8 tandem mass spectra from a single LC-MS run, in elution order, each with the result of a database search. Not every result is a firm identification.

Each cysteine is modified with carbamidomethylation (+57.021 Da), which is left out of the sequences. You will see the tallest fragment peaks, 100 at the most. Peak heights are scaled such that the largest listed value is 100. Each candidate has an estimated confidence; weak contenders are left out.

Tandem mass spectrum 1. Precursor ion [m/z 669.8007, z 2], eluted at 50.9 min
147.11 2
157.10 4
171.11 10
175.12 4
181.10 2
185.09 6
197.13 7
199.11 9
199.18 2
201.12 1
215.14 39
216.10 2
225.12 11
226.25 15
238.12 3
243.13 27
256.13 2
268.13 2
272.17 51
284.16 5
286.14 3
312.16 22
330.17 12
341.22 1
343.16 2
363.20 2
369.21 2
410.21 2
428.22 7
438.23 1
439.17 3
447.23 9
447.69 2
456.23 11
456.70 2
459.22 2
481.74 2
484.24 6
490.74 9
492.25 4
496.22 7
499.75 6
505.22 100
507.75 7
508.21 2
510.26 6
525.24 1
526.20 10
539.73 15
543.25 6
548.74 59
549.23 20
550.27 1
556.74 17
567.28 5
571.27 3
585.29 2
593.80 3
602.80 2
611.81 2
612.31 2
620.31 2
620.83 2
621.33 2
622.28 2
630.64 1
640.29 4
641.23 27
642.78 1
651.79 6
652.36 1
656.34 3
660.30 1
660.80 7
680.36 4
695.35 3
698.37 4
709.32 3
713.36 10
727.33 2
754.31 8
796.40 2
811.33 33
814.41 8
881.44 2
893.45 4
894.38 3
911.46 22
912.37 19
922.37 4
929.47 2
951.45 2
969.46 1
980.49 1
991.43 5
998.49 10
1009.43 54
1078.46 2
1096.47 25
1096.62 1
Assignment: ELSPTGLDSS[Phospho]PR
How sure: 0.98
Mass error: +0.3 ppm
Explained intensity: 79%
Backbone bonds with an ion: 10 of 11
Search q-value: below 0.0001
Peak labels:
* 175.12 = y1
* 272.17 = y2
* 439.17 = y3
* 526.20 = y4
* 641.23 = y5
* 754.31 = y6
* 811.33 = y7
* 456.70 = y8^2
* 1009.43 = y9
* 505.22 = y9^2
* 1096.47 = y10
* 548.74 = y10^2
* 243.13 = b2
* 330.17 = b3
* 585.29 = b6
* 698.37 = b7
* 428.22 = y4-H3PO4
* 543.25 = y5-H3PO4
* 656.34 = y6-H3PO4
* 713.36 = y7-H3PO4
* 814.41 = y8-H3PO4
* 894.38 = y8-H2O
* 447.69 = y8-H2O^2
* 911.46 = y9-H3PO4
* 991.43 = y9-H2O
* 456.23 = y9-H3PO4^2
* 496.22 = y9-H2O^2
* 998.49 = y10-H3PO4
* 1078.46 = y10-H2O
* 499.75 = y10-H3PO4^2
* 539.73 = y10-H2O^2
* 225.12 = b2-H2O
* 312.16 = b3-H2O
* 510.26 = b5-H2O
* 567.28 = b6-H2O
* 680.36 = b7-H2O
* 969.46 = b10-H3PO4
* 215.14 = a2
* 660.80 = parent-H2O^2
* 157.10 = int(SP-CO)
* 171.11 = int(GL)
* 181.10 = int(PT-H2O)
* 185.09 = int(SP)
* 199.11 = int(PT)
* 201.12 = int(LS)
* 238.12 = int(PTG-H2O)
* 256.13 = int(PTG)
* 268.13 = int(SPT-H2O)
* 286.14 = int(SPT)
* 343.16 = int(SPTG)
* 369.21 = int(PTGL)
* 484.24 = int(PTGLD)
* 571.27 = int(PTGLDS)

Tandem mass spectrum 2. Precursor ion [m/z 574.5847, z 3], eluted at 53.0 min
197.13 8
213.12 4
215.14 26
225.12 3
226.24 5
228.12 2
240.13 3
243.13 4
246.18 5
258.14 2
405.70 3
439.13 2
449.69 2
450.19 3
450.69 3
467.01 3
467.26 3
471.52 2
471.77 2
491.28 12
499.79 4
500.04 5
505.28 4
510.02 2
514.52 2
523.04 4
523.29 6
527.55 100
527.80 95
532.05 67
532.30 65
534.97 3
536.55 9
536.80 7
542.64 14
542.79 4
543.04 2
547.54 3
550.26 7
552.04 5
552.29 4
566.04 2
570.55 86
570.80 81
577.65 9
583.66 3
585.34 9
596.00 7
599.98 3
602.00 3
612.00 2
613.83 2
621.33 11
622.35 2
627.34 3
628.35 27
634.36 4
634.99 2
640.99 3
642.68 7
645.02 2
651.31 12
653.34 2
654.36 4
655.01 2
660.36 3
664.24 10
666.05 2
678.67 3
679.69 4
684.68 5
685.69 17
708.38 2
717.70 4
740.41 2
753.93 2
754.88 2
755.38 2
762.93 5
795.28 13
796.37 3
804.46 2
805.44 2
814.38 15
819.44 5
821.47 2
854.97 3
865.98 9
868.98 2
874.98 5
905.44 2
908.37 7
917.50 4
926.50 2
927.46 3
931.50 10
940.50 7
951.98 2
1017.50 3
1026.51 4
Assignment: DRS[Phospho]PQMLYTGSMQK
How sure: 0.90
Mass error: +0.5 ppm
Explained intensity: 8%
Backbone bonds with an ion: 6 of 13
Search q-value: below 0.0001
Peak labels:
* 550.26 = y5
* 651.31 = y6
* 814.38 = y7
* 927.46 = y8
* 439.13 = b3
* 664.24 = b5
* 795.28 = b6
* 908.37 = b7
* 258.14 = y2-NH3
* 796.37 = y7-H2O
* 405.70 = b7-H3PO4^2

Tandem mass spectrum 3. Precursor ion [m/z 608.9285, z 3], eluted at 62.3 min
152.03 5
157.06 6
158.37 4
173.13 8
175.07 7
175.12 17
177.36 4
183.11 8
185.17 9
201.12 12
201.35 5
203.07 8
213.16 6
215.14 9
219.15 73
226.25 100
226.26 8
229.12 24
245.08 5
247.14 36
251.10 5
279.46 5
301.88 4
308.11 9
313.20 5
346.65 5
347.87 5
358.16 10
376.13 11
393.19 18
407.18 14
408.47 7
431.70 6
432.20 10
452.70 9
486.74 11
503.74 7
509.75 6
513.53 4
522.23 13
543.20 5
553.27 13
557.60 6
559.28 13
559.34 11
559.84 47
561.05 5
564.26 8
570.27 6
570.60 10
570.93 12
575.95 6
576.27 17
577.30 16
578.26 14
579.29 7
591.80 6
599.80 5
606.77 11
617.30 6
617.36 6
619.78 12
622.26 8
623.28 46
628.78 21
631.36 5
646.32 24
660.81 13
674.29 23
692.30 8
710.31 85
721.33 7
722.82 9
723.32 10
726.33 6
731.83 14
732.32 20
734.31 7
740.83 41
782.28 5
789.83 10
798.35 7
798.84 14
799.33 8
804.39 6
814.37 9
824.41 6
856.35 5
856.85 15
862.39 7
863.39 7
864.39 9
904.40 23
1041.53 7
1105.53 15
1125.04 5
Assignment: VFCSQVS[Phospho]NLSTEM[Oxidation]AR
How sure: 0.99
Mass error: +2.9 ppm
Explained intensity: 41%
Backbone bonds with an ion: 9 of 14
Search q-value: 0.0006
Peak labels:
* 175.12 = y1
* 393.19 = y3
* 522.23 = y4
* 623.28 = y5
* 710.31 = y6
* 247.14 = b2
* 407.18 = b3
* 622.26 = b5
* 721.33 = b6
* 559.28 = y5-CH4SO
* 646.32 = y6-CH4SO
* 692.30 = y6-H2O
* 346.65 = y6-H2O^2
* 503.74 = y9-H3PO4^2
* 1105.53 = y10-H3PO4
* 553.27 = y10-H3PO4^2
* 617.30 = y11-H3PO4^2
* 660.81 = y12-H3PO4^2
* 740.83 = y13-H3PO4^2
* 814.37 = y14-H3PO4^2
* 904.40 = b8-H3PO4
* 219.15 = a2
* 576.27 = parent-H3PO4^3
* 376.13 = int(CSQ)

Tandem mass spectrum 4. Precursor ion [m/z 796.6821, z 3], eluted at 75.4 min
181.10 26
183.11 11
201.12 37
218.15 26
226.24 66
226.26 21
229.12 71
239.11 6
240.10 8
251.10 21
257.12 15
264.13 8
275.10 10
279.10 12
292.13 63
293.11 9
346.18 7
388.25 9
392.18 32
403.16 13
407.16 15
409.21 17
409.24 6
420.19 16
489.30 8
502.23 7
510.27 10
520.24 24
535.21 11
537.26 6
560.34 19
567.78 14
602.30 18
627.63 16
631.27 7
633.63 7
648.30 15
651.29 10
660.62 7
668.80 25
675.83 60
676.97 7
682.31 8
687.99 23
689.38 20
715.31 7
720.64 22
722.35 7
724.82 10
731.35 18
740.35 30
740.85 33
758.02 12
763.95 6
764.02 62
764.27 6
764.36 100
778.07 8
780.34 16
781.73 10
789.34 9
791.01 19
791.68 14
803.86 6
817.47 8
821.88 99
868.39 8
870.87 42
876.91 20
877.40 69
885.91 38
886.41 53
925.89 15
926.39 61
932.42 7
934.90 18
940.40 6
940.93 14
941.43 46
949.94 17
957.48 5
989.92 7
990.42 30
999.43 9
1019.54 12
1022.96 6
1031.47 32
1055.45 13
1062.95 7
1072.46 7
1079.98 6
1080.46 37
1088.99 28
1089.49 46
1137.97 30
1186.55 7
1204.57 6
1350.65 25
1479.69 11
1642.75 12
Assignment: IDYQQYEFS[Phospho]DSDKEATGLAK
How sure: 0.99
Mass error: +1.6 ppm
Explained intensity: 71%
Backbone bonds with an ion: 16 of 19
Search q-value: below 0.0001
Peak labels:
* 218.15 = y2
* 388.25 = y4
* 489.30 = y5
* 560.34 = y6
* 689.38 = y7
* 817.47 = y8
* 409.24 = y8^2
* 1019.54 = y10
* 510.27 = y10^2
* 567.78 = y11^2
* 651.29 = y12^2
* 724.82 = y13^2
* 789.34 = y14^2
* 870.87 = y15^2
* 934.90 = y16^2
* 1080.46 = y18^2
* 720.64 = y18^3
* 1137.97 = y19^2
* 229.12 = b2
* 392.18 = b3
* 520.24 = b4
* 648.30 = b5
* 940.40 = b7
* 602.30 = y12-H3PO4^2
* 1350.65 = y13-H3PO4
* 675.83 = y13-H3PO4^2
* 1479.69 = y14-H3PO4
* 740.35 = y14-H3PO4^2
* 780.34 = y14-H2O^2
* 1642.75 = y15-H3PO4
* 821.88 = y15-H3PO4^2
* 885.91 = y16-H3PO4^2
* 925.89 = y16-H2O^2
* 926.39 = y16-NH3^2
* 949.94 = y17-H3PO4^2
* 989.92 = y17-H2O^2
* 990.42 = y17-NH3^2
* 1031.47 = y18-H3PO4^2
* 1088.99 = y19-H3PO4^2
* 502.23 = b4-H2O
* 631.27 = b5-NH3
* 201.12 = a2
* 764.02 = parent-H3PO4^3
* 791.01 = parent-NH3^3
* 251.10 = int(DY-CO)
* 257.12 = int(QQ)
* 264.13 = int(YQ-CO)
* 275.10 = int(YE-H2O)
* 279.10 = int(DY)
* 292.13 = int(YQ)
* 293.11 = int(YE)
* 407.16 = int(DYQ)
* 420.19 = int(YQQ)
* 535.21 = int(DYQQ)
* 740.85 = y14-H3PO4^2 13C
* 764.36 = parent-H3PO4^3 13C
* 886.41 = y16-H3PO4^2 13C
* 1089.49 = y19-H3PO4^2 13C

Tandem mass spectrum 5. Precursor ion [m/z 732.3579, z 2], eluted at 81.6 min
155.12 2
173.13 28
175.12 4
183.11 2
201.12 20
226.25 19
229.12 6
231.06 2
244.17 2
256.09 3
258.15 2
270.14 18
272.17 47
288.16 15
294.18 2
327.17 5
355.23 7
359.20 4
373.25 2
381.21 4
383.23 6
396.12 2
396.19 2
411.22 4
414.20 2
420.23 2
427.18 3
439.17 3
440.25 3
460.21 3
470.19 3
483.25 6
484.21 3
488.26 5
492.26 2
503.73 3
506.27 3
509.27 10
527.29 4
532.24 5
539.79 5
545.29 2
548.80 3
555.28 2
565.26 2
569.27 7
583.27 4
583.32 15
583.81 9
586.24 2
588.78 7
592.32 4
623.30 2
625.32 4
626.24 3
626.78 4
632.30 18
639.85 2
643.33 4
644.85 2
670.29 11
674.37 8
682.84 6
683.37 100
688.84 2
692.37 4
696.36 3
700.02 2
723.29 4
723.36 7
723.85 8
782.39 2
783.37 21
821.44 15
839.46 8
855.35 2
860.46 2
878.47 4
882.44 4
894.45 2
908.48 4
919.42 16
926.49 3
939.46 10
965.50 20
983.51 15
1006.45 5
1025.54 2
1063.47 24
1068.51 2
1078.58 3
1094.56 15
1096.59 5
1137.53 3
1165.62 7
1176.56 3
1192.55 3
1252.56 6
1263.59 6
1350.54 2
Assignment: SLSIGSPVHFS[Phospho]PR
How sure: 0.99
Mass error: +2.9 ppm
Explained intensity: 62%
Backbone bonds with an ion: 11 of 12
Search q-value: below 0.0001
Peak labels:
* 175.12 = y1
* 272.17 = y2
* 439.17 = y3
* 586.24 = y4
* 723.29 = y5
* 919.42 = y7
* 460.21 = y7^2
* 1006.45 = y8
* 503.73 = y8^2
* 1063.47 = y9
* 532.24 = y9^2
* 1176.56 = y10
* 588.78 = y10^2
* 1263.59 = y11
* 632.30 = y11^2
* 688.84 = y12^2
* 201.12 = b2
* 288.16 = b3
* 545.29 = b6
* 878.47 = b9
* 1025.54 = b10
* 1192.55 = b11
* 488.26 = y4-H3PO4
* 625.32 = y5-H3PO4
* 821.44 = y7-H3PO4
* 411.22 = y7-H3PO4^2
* 908.48 = y8-H3PO4
* 965.50 = y9-H3PO4
* 483.25 = y9-H3PO4^2
* 1078.58 = y10-H3PO4
* 539.79 = y10-H3PO4^2
* 1165.62 = y11-H3PO4
* 623.30 = y11-H2O^2
* 639.85 = y12-H3PO4^2
* 183.11 = b2-H2O
* 270.14 = b3-H2O
* 383.23 = b4-H2O
* 440.25 = b5-H2O
* 527.29 = b6-H2O
* 860.46 = b9-H2O
* 1094.56 = b11-H3PO4
* 173.13 = a2
* 683.37 = parent-H3PO4^2
* 258.15 = int(SIG)

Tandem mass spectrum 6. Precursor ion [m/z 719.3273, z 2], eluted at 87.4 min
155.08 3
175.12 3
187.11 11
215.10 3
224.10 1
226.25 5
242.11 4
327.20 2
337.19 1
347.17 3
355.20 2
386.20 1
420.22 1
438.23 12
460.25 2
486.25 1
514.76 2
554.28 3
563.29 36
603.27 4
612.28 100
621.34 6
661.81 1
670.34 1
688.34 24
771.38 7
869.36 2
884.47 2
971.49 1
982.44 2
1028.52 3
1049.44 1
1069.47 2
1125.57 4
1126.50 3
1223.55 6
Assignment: DVPGSLT[Phospho]PMLGDR
How sure: 0.99
Mass error: +2.1 ppm
Explained intensity: 88%
Backbone bonds with an ion: 10 of 12
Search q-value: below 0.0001
Peak labels:
* 175.12 = y1
* 347.17 = y3
* 460.25 = y4
* 688.34 = y6
* 869.36 = y7
* 982.44 = y8
* 1069.47 = y9
* 1126.50 = y10
* 1223.55 = y11
* 612.28 = y11^2
* 661.81 = y12^2
* 215.10 = b2
* 771.38 = y7-H3PO4
* 386.20 = y7-H3PO4^2
* 884.47 = y8-H3PO4
* 971.49 = y9-H3PO4
* 486.25 = y9-H3PO4^2
* 1028.52 = y10-H3PO4
* 514.76 = y10-H3PO4^2
* 1125.57 = y11-H3PO4
* 563.29 = y11-H3PO4^2
* 603.27 = y11-H2O^2
* 187.11 = a2
* 670.34 = parent-H3PO4^2
* 155.08 = int(PG)
* 224.10 = int(PGS-H2O)
* 242.11 = int(PGS)
* 355.20 = int(PGSL)

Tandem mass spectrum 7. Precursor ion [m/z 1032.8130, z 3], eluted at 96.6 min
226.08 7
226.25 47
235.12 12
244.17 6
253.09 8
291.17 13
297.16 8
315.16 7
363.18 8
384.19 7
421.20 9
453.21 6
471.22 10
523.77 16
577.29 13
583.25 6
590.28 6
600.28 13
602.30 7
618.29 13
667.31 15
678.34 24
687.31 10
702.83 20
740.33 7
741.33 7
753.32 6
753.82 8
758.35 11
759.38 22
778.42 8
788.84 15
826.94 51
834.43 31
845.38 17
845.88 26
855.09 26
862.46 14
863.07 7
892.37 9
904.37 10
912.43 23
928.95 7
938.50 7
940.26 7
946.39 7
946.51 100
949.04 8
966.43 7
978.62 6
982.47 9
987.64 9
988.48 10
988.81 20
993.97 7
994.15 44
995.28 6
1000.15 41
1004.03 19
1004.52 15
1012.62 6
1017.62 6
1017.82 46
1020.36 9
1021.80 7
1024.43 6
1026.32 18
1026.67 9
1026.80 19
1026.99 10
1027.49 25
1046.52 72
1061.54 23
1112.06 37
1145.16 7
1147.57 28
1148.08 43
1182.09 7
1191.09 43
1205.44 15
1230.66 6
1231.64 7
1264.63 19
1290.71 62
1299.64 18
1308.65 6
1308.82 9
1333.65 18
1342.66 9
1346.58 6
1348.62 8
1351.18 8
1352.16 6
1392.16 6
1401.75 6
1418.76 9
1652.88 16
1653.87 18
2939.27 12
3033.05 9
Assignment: LSNS[Phospho]SFSATDDPAAPHQPFVIGVTGGTASGK
How sure: 0.60
Alternatives: LSNSS[Phospho]FSATDDPAAPHQPFVIGVTGGTASGK - 0.25; LS[Phospho]NSSFSATDDPAAPHQPFVIGVTGGTASGK - 0.10
Localization is not certain.
Peak labels for the leading candidate:
* 291.17 = y3
* 577.29 = y7
* 678.34 = y8
* 834.43 = y10
* 1290.71 = y14
* 1418.76 = y15
* 778.42 = y16^2
* 1652.88 = y17
* 826.94 = y17^2
* 862.46 = y18^2
* 946.51 = y20^2
* 1004.03 = y21^2
* 1061.54 = y22^2
* 1112.06 = y23^2
* 1147.57 = y24^2
* 1191.09 = y25^2
* 1264.63 = y26^2
* 315.16 = b3
* 1205.44 = b11
* 1401.75 = y15-NH3
* 1182.09 = y25-H2O^2
* 1299.64 = y27-NH3^2
* 1342.66 = y28-H3PO4^2
* 297.16 = b3-H2O
* 384.19 = b4-H3PO4
* 471.22 = b5-H3PO4
* 618.29 = b6-H3PO4
* 1346.58 = b14-H3PO4
* 1000.15 = parent-H3PO4^3
* 1026.80 = parent-H2O^3
* 235.12 = int(PH)
* 363.18 = int(PHQ)
* 602.30 = int(PAAPHQ)
* 1148.08 = y24^2 13C
* 1653.87 = y17 13C

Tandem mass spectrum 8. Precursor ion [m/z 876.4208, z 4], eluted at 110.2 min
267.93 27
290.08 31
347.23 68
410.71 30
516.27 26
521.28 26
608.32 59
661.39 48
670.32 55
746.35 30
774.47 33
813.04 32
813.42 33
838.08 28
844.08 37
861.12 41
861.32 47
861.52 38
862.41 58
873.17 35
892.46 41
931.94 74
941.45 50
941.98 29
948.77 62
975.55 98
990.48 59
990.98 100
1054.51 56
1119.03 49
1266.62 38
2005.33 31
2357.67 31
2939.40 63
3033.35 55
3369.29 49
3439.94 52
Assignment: SS[Phospho]PPPEKPTAHLSLAESAVQECMSNINTVISK
How sure: 0.30
Alternatives: SSPPPEKPTAHLS[Phospho]LAESAVQECMSNINTVISK - 0.20; SSPPPEKPT[Phospho]AHLSLAESAVQECMSNINTVISK - 0.20; SSPPPEKPTAHLSLAES[Phospho]AVQECMSNINTVISK - 0.10; none of these - 0.20
Localization is not certain.
Peak labels for the leading candidate:
* 347.23 = y3
* 661.39 = y6
* 774.47 = y7
* 975.55 = y9
* 1266.62 = y11
* 990.98 = y18^2
* 990.48 = b19^2
* 1054.51 = b20^2
* 1119.03 = b21^2
* 746.35 = b21^3
* 931.94 = b18-H2O^2

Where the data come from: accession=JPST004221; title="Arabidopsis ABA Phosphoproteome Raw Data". The sample under study is from Arabidopsis thaliana. Recorded for this sample: strain: Col-0; genotype: wild type; material: root; treatment: abscisic acid (ABA); dose: 50 µM; time: 0 min; extract: phosphopeptide enrichment (HAMMOC). Proteolytic enzyme: trypsin. Instrument used: Q Exactive. Fragmentation used: HCD.